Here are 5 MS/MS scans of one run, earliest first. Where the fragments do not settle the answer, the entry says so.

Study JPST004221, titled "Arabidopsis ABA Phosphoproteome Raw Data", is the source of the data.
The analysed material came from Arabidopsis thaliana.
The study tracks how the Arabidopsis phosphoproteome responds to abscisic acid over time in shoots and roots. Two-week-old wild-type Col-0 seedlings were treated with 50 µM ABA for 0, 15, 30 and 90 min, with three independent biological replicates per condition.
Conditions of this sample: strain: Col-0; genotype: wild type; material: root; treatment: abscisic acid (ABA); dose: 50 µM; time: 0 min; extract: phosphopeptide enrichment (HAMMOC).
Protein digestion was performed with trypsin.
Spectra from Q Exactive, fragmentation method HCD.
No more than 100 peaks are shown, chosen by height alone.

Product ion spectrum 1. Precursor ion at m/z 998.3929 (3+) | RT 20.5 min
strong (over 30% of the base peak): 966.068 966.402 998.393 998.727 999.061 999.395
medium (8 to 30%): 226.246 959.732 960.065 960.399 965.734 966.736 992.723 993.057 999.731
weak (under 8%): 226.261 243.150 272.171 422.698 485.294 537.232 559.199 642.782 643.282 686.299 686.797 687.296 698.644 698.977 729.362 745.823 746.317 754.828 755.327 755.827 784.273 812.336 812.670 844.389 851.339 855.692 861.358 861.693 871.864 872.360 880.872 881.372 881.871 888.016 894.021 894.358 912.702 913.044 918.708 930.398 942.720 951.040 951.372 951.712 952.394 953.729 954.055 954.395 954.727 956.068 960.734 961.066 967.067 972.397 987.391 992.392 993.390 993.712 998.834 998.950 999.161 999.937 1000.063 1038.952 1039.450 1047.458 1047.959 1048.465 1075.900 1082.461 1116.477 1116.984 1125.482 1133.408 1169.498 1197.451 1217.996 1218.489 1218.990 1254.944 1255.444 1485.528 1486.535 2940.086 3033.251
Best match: AAGDEDSSS(ph)PHVHDHSPNGGDDEDGRPR [0.70]; else AAGDEDSS(ph)SPHVHDHSPNGGDDEDGRPR [0.25]
Matched peaks (best match):
* 272.171 = y2+
* 485.294 = y4+
* 243.150 = y4++
* 729.362 = y6+
* 844.389 = y7+
* 422.698 = y7++
* 537.232 = y10++
* 642.782 = y12++
* 686.299 = y13++
* 754.828 = y14++
* 812.336 = y15++
* 880.872 = y16++
* 930.398 = y17++
* 1047.458 = y19++
* 1217.996 = y22++
* 951.040 = y26+++
* 559.199 = b6+
* 1485.528 = b14+
* 1254.944 = b24++
* 1169.498 = y11-H2O+
* 745.823 = y14-H2O++
* 746.317 = y14-NH3++
* 871.864 = y16-H2O++
* 872.360 = y16-NH3++
* 1038.952 = y19-NH3++
* 1125.482 = y21-H3PO4++
* 965.734 = p-H3PO4+++
* 992.392 = p-H2O+++
* 992.723 = p-NH3+++
* 998.393 = p+++
* 643.282 = y12++ isotope
* 686.797 = y13++ isotope
* 687.296 = y13++ 2nd isotope
* 755.327 = y14++ isotope
* 755.827 = y14++ 2nd isotope
* 881.372 = y16++ isotope
* 881.871 = y16++ 2nd isotope
* 951.372 = y26+++ isotope
* 951.712 = y26+++ 2nd isotope
* 966.068 = p-H3PO4+++ isotope
* 966.402 = p-H3PO4+++ 2nd isotope
* 966.736 = p-H3PO4+++ 3rd isotope
* 993.057 = p-NH3+++ isotope
* 993.390 = p-NH3+++ 2nd isotope
* 998.727 = p+++ isotope
* 999.061 = p+++ 2nd isotope
* 999.395 = p+++ 3rd isotope
* 1039.450 = y19-NH3++ isotope
* 1047.959 = y19++ isotope
* 1048.465 = y19++ 2nd isotope
* 1218.489 = y22++ isotope
* 1218.990 = y22++ 2nd isotope
* 1255.444 = b24++ isotope
* 1486.535 = b14+ isotope

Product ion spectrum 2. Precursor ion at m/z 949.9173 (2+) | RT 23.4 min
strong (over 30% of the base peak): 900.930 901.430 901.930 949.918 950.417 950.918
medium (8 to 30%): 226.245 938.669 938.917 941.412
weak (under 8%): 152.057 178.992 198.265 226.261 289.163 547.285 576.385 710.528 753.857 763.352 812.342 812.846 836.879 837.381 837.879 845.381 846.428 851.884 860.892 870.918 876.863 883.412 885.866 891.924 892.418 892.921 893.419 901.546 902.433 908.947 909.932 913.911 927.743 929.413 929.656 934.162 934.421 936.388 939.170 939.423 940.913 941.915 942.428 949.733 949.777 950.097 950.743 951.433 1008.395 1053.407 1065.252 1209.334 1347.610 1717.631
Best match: RES(ph)VNQGSDAIDRDEK [0.80]; else RESVNQGS(ph)DAIDRDEK [0.10]
Matched peaks (best match):
* 547.285 = y4+
* 846.428 = y7+
* 1347.610 = y12+
* 1053.407 = b9+
* 812.342 = b14++
* 876.863 = b15++
* 763.352 = b14-H3PO4++
* 900.930 = p-H3PO4++
* 940.913 = p-H2O++
* 941.412 = p-NH3++
* 949.918 = p++
* 812.846 = b14++ isotope
* 901.430 = p-H3PO4++ isotope
* 901.930 = p-H3PO4++ 2nd isotope
* 902.433 = p-H3PO4++ 3rd isotope
* 941.915 = p-NH3++ isotope
* 950.417 = p++ isotope
* 950.918 = p++ 2nd isotope

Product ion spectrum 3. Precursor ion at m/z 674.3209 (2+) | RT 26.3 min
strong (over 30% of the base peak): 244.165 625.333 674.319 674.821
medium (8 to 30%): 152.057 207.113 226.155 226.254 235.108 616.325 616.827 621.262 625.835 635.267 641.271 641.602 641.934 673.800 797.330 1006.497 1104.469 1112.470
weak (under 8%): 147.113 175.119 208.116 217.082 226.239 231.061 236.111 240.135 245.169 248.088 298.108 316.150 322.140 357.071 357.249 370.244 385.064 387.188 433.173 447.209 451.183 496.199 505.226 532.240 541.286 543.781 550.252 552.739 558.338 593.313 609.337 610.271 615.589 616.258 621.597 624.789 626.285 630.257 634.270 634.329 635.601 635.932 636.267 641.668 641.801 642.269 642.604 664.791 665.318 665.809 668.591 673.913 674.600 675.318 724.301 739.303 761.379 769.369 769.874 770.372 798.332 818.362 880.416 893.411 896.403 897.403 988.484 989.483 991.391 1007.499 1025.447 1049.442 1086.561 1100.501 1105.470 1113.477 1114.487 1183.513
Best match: KGLAS(ph)SDHDIPK [0.60]; else KGLASS(ph)DHDIPK [0.40]
Matched peaks (best match):
* 147.113 = y1+
* 244.165 = y2+
* 357.249 = y3+
* 609.337 = y5+
* 1049.442 = y9+
* 610.271 = y11++
* 370.244 = b4+
* 739.303 = b7+
* 991.391 = b9+
* 496.199 = b9++
* 1104.469 = b10+
* 552.739 = b10++
* 226.155 = y2-H2O+
* 880.416 = y8-H3PO4+
* 893.411 = b9-H3PO4+
* 447.209 = b9-H3PO4++
* 1006.497 = b10-H3PO4+
* 1183.513 = b11-H2O+
* 625.333 = p-H3PO4++
* 665.318 = p-H2O++
* 665.809 = p-NH3++
* 674.319 = p++
* 245.169 = y2+ isotope
* 625.835 = p-H3PO4++ isotope
* 674.821 = p++ isotope
* 675.318 = p++ 2nd isotope
* 1007.499 = b10-H3PO4+ isotope
* 1105.470 = b10+ isotope

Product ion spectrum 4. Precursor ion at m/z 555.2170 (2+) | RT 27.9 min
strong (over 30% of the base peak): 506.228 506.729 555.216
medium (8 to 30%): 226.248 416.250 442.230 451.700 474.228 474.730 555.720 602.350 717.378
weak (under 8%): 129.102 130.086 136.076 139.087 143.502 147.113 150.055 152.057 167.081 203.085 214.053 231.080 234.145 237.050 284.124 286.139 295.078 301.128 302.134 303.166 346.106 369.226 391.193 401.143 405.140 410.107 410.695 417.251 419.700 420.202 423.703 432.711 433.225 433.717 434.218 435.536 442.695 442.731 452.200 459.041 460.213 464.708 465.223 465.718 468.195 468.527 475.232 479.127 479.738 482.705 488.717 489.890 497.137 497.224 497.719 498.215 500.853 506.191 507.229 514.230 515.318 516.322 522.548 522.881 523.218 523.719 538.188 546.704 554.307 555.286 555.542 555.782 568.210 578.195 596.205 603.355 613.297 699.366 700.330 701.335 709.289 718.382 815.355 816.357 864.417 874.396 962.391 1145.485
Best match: M(ox)M(ox)DSVLS(ph)SK [0.95]; else M(ox)M(ox)DSVLSS(ph)K [0.05]
Order not fixed by the main ion series: none
Matched peaks (best match):
* 147.113 = y1+
* 234.145 = y2+
* 401.143 = y3+
* 514.230 = y4+
* 613.297 = y5+
* 700.330 = y6+
* 815.355 = y7+
* 962.391 = y8+
* 295.078 = b2+
* 410.107 = b3+
* 497.137 = b4+
* 596.205 = b5+
* 709.289 = b6+
* 129.102 = y1-H2O+
* 130.086 = y1-NH3+
* 303.166 = y3-H3PO4+
* 416.250 = y4-H3PO4+
* 515.318 = y5-H3PO4+
* 602.350 = y6-H3PO4+
* 717.378 = y7-H3PO4+
* 864.417 = y8-H3PO4+
* 432.711 = y8-H3PO4++
* 231.080 = b2-CH4SO+
* 346.106 = b3-CH4SO+
* 479.127 = b4-H2O+
* 578.195 = b5-H2O+
* 568.210 = a5+
* 506.228 = p-H3PO4++
* 523.218 = p-CH4SO++
* 546.704 = p-NH3++
* 555.216 = p++
* 284.124 = int(DSV-H2O)
* 302.134 = int(DSV)
* 417.251 = y4-H3PO4+ isotope
* 506.729 = p-H3PO4++ isotope
* 507.229 = p-H3PO4++ 2nd isotope
* 516.322 = y5-H3PO4+ isotope
* 523.719 = p-CH4SO++ isotope
* 555.720 = p++ isotope
* 603.355 = y6-H3PO4+ isotope
* 701.335 = y6+ isotope
* 718.382 = y7-H3PO4+ isotope
* 816.357 = y7+ isotope

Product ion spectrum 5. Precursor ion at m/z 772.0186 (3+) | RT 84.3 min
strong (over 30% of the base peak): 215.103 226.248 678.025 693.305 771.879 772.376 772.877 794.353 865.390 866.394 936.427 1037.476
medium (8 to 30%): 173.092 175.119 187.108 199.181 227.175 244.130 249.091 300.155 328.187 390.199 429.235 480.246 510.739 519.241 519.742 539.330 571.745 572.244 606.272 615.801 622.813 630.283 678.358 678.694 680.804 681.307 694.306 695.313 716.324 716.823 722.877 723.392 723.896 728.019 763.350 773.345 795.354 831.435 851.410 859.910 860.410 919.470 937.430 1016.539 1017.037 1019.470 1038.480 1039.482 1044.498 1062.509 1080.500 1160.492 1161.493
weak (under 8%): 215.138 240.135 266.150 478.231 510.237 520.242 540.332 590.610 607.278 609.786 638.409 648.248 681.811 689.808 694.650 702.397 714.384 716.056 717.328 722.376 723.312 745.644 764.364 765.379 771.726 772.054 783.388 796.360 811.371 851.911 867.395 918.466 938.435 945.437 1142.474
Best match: DVLTS(ph)PPVDSSVTAATSSENEK [0.95]
Order not fixed by the main ion series: D1-V2, P6-V12, N20-K22
Matched peaks:
* 390.199 = y3+
* 519.241 = y4+
* 606.272 = y5+
* 693.305 = y6+
* 794.353 = y7+
* 865.390 = y8+
* 936.427 = y9+
* 1037.476 = y10+
* 859.910 = y17++
* 215.103 = b2+
* 328.187 = b3+
* 429.235 = b4+
* 1019.470 = y10-H2O+
* 510.237 = y10-H2O++
* 1160.492 = b11-H2O+
* 187.108 = a2+
* 173.092 = int(TA)
* 215.138 = int(LT)
* 244.130 = int(TAA)
* 510.739 = y10-H2O++ isotope
* 520.242 = y4+ isotope
* 607.278 = y5+ isotope
* 694.306 = y6+ isotope
* 695.313 = y6+ 2nd isotope
* 795.354 = y7+ isotope
* 796.360 = y7+ 2nd isotope
* 860.410 = y17++ isotope
* 866.394 = y8+ isotope
* 867.395 = y8+ 2nd isotope
* 937.430 = y9+ isotope
* 938.435 = y9+ 2nd isotope
* 1038.480 = y10+ isotope
* 1039.482 = y10+ 2nd isotope
* 1161.493 = b11-H2O+ isotope